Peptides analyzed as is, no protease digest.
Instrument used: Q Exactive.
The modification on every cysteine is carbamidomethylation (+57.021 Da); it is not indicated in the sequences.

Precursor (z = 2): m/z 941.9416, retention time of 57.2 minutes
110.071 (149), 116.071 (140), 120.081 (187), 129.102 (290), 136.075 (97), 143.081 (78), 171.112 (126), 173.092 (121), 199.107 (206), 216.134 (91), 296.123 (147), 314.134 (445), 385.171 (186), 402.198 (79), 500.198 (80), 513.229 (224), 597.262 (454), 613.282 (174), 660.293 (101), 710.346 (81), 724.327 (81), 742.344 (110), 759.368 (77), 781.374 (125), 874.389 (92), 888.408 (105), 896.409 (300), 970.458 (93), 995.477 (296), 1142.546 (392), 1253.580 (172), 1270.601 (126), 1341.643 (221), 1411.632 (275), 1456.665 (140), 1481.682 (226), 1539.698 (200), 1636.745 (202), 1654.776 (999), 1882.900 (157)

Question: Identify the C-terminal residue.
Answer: Proline, P.

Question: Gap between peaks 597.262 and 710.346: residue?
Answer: The spacing of 113.084 matches leucine or isoleucine (L/I), whose residue mass is 113.084.

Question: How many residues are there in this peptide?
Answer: The peptide is 18 residues long.

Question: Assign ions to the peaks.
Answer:
116.071: y1+
173.092: y2+
597.262: y6+
710.346: y7+
896.409: y9+
995.477: y10+
1142.546: y11+
1270.601: y12+
1341.643: y13+
1456.665: y14+
1654.776: y16+
613.282: b6+
888.408: b8+
1253.580: y12-NH3+
1539.698: y15-H2O+
1636.745: y16-H2O+
970.458: b9-NH3+
171.112: internal PT-CO
199.107: internal PT
296.123: internal DPT-H2O
314.134: internal DPT
385.171: internal PTDA
513.229: internal PTDAQ
660.293: internal PTDAQF
110.071: H immonium
120.081: F immonium

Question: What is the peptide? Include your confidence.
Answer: LDPTDAQFVDAIHTDAGP
Estimated probability: 99%

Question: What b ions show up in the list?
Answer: b6 and b8.

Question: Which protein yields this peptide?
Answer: Pancreatic triacylglycerol lipase (Pnlip, Q6P8U6), residues 208 to 225.